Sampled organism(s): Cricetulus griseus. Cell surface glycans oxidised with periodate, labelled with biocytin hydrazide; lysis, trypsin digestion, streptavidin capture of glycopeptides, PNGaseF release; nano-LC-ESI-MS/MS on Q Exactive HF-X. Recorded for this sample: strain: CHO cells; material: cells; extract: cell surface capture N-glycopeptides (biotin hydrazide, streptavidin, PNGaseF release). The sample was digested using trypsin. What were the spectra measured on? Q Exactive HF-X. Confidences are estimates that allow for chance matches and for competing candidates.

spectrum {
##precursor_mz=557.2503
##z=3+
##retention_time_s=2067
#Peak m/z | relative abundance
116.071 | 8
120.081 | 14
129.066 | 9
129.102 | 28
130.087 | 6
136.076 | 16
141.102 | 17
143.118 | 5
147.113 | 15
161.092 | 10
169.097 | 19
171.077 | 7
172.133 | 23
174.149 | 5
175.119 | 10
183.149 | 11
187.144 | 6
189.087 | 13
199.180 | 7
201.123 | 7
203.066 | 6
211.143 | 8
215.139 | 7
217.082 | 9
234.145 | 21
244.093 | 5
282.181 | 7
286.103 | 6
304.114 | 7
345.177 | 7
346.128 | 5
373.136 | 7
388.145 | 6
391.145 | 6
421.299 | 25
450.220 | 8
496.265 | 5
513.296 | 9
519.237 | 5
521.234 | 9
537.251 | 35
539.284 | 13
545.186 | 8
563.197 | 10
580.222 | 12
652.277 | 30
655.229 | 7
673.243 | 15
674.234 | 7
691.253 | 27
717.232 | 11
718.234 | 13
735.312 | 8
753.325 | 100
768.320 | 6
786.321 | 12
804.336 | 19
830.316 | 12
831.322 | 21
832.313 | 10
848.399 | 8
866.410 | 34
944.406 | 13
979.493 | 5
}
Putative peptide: TSDSGDQLITN(+0.98)SSESK
Conf.: almost certain
Modifications: deamidation on N11 | Monoisotopic mass: 1668.7326 Da | Error: -2.1 ppm | Intensity explained: 59% | Backbone bonds with an ion: 12 of 15 | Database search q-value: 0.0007 | Residues the ladder does not order: T1-S2, G5-D6, S13-E14
Peak assignments: 147.113 [y1], 234.145 [y2], 450.220 [y4], 537.251 [y5], 652.277 [y6], 753.325 [y7], 866.410 [y8], 979.493 [y9], 189.087 [b2], 304.114 [b3], 391.145 [b4], 563.197 [b6], 691.253 [b7], 804.336 [b8], 129.102 [y1-H2O], 130.087 [y1-NH3], 345.177 [y3-H2O], 519.237 [y5-H2O], 735.312 [y7-H2O], 848.399 [y8-H2O], 171.077 [b2-H2O], 286.103 [b3-H2O], 373.136 [b4-H2O], 545.186 [b6-H2O], 673.243 [b7-H2O], 786.321 [b8-H2O], 161.092 [a2], 187.144 [internal-IT-CO], 203.066 [internal-SD], 215.139 [internal-IT], 217.082 [internal-TN(+0.98)], 244.093 [internal-DQ], 388.145 [internal-SGDQ]